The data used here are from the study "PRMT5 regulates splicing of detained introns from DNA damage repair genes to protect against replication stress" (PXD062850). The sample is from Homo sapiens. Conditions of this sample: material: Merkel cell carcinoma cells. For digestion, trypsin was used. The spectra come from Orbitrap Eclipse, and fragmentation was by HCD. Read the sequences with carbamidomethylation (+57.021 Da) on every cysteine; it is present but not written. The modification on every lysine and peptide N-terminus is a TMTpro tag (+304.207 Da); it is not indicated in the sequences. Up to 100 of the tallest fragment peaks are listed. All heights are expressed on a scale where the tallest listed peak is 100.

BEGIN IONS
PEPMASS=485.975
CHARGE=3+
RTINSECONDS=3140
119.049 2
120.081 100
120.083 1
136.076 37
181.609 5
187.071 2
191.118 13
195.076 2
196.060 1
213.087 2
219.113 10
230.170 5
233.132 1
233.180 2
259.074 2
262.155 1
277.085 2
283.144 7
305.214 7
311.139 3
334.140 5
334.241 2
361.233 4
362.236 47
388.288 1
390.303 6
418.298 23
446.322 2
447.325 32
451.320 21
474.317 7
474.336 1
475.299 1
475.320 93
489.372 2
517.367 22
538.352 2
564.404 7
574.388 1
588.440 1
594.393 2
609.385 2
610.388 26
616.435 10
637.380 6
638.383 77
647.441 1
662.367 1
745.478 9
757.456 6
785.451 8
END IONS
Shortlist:
- IVVEM[Oxidation]IK: high
Bond coverage: 6 of 6; Neutral mass: 1454.903 Da; Residues whose order the peaks leave open: none
Explained peaks: {"b1": 418.298, "b2": 517.367, "y1": 451.320, "b3": 616.435, "b4": 745.478, "cleaved tag": 305.214, "y2": 564.404, "a1": 390.303, "a2": 489.372, "a3": 588.440, "y3-CH4SO": 647.441}